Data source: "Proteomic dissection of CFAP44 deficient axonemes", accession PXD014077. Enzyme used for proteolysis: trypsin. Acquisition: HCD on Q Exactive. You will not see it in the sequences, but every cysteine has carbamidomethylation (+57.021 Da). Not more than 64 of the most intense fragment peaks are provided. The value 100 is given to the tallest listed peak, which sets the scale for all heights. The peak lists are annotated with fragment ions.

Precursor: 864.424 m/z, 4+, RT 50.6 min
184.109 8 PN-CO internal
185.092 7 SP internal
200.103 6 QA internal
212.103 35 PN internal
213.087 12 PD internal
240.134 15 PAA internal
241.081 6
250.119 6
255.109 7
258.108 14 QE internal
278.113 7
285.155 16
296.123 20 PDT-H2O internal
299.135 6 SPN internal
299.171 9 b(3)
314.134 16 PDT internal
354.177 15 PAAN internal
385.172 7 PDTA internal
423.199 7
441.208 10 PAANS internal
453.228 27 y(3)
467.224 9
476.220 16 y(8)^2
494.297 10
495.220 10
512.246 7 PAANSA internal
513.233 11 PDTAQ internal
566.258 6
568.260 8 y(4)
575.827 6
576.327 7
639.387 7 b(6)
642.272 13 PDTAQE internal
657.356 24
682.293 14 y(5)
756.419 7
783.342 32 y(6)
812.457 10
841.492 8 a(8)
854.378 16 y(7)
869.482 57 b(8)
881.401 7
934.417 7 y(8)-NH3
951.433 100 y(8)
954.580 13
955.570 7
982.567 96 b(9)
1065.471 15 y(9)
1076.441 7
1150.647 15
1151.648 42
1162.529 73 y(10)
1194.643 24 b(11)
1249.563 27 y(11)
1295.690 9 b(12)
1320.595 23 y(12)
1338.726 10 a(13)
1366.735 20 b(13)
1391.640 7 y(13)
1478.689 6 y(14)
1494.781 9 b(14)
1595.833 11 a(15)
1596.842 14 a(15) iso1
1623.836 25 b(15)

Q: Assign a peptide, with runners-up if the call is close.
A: AVQALRTELPDTAQEPAANSAASPNPATNDFMR (confident)

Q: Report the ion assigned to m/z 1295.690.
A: m/z 1295.690 is labelled b(12), which refers to the first 12 residues (AVQALRTELPDT), charge 1+.